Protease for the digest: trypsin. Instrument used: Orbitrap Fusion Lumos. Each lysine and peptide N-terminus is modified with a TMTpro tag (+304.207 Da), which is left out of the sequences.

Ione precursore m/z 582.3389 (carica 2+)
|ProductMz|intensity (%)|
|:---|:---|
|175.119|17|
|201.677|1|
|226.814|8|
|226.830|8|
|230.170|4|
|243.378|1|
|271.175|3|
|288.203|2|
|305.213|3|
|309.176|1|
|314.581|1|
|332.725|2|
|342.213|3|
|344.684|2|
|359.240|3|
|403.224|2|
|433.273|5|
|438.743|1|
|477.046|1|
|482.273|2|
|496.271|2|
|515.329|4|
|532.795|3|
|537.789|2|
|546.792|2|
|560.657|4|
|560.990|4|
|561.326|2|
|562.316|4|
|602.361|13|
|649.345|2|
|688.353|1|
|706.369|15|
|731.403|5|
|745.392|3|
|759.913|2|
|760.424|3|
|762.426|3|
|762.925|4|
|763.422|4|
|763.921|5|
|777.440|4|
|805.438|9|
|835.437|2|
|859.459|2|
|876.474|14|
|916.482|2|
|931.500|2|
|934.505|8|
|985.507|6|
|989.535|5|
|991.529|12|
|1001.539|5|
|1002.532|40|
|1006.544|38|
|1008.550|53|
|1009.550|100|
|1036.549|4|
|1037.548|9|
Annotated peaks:
ion	m/z
y1	175.119
y2	288.203
y3	359.240
y5	515.329
y6	602.361
y7	731.403
b1	433.273
b2	562.316
b3	649.345
b4	706.369
b5	805.438
b6	876.474
y2-17	271.175
y3-17	342.213
b4-18	688.353
a5	777.440
whole tag	305.213
Interpretation: QESGVALR
Confidence in the match: 99%
Other possibilities: none
PTMs: only the fixed ones
Error: +0.1 ppm
Bond coverage: 7 of 7